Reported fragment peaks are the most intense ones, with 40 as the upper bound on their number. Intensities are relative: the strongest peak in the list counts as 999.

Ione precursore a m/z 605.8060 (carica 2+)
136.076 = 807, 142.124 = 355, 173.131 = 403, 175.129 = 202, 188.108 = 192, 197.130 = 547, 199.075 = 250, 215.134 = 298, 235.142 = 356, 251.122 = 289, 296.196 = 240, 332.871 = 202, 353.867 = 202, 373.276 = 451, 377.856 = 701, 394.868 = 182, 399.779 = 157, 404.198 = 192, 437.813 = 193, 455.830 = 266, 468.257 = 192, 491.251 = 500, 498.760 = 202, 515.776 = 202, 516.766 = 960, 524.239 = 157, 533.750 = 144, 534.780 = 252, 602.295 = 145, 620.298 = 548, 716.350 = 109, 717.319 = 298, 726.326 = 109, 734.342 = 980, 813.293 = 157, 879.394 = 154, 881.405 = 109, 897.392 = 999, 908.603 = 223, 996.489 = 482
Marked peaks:
y5 491.25
y6 620.30
y7 734.34
y8 897.39
y9 996.49
y6-H2O 602.30
y7-NH3 717.32
y8-H2O 879.39
b2-H2O 197.13
b3-H2O 296.20
immonium Y 136.08
Sequences that fit:
1. LTVYNESTGAR (confidence 99%)
PTMs: none
Formula: C51H83N15O19
Monoisotopic mass: 1209.5990 Da
Bonds covered: 5 of 10
Protein match: TIGR03089 family protein (Cgl0733, Q8NSE3)
Species: Corynebacterium glutamicum
Residues the ladder does not order: L1-T2, S7-R11

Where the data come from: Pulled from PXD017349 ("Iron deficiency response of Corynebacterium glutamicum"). The sample was sourced from Corynebacterium glutamicum ATCC 13032. Conditions of this sample: strain: ATCC 13032; genotype: wild type; material: cells; medium: glucose minimal medium; time: late exponential phase; treatment: regular iron; dose: 36 µM iron. Proteins were proteolysed with trypsin. Mass spectrometer used: TripleTOF 6600.